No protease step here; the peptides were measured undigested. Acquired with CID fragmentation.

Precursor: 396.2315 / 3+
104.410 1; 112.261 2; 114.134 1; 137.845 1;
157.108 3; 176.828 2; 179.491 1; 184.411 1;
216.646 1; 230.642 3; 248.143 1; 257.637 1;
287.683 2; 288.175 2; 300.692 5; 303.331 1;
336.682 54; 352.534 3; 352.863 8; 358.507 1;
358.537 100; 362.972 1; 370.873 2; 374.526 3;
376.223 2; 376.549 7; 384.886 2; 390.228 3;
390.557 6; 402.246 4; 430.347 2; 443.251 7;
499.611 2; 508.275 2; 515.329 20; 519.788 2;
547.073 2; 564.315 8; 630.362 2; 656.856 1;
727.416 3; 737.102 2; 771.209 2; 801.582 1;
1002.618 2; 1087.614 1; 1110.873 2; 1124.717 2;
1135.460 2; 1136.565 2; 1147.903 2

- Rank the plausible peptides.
  RRFPDLNRL, confident

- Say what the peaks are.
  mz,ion
402.246,y(3)
515.329,y(4)
630.362,y(5)
727.416,y(6)
157.108,b(2)^2+
230.642,b(3)^2+
336.682,b(5)^2+
443.251,b(3)-17
519.788,b(8)-17^2+
390.228,prec-18^3+
390.557,prec-17^3+

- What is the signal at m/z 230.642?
  m/z 230.642 is due to b(3)^2+, that is, the first 3 residues (RRF), charge 2+.